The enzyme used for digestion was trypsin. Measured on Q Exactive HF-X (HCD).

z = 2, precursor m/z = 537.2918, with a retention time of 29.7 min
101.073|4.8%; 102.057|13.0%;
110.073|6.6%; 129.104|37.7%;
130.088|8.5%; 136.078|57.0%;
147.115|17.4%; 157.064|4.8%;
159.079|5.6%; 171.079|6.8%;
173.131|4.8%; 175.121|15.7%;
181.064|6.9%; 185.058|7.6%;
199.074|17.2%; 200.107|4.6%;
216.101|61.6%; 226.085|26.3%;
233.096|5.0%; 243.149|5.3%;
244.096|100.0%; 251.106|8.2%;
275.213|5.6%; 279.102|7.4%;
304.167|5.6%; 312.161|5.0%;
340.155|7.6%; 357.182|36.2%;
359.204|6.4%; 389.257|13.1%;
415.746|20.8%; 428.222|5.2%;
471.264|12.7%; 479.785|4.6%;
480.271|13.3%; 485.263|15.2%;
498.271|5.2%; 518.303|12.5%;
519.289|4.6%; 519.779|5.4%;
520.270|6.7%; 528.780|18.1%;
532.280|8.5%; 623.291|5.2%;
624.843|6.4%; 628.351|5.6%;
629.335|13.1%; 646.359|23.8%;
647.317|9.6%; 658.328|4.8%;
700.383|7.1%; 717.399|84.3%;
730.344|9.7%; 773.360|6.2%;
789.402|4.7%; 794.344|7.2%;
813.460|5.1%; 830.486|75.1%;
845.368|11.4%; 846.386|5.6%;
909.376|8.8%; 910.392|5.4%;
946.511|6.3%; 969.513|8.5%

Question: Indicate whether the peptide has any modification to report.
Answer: No, nothing to report.

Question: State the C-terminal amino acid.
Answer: Lysine (K)

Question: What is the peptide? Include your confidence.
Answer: NELAQENKK (prob. 99%)

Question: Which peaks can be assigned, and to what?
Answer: 101.073 -> imm Q, 102.057 -> imm E, 129.104 -> y1-H2O, 130.088 -> y1-NH3, 147.115 -> y1, 200.107 -> internal AQ, 216.101 -> a2, 226.085 -> b2-H2O, 243.149 -> internal NK, 244.096 -> b2, 275.213 -> y2, 340.155 -> b3-NH3, 357.182 -> b3, 359.204 -> y6²⁺, 389.257 -> y3, 415.746 -> y7²⁺, 428.222 -> b4, 471.264 -> y8-H2O²⁺, 480.271 -> y8²⁺, 518.303 -> y4, 528.780 -> parent-NH3²⁺, 628.351 -> y5-H2O, 629.335 -> y5-NH3, 646.359 -> y5, 717.399 -> y6, 813.460 -> y7-NH3, 830.486 -> y7

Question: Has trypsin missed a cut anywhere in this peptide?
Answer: 1 in total, after K8.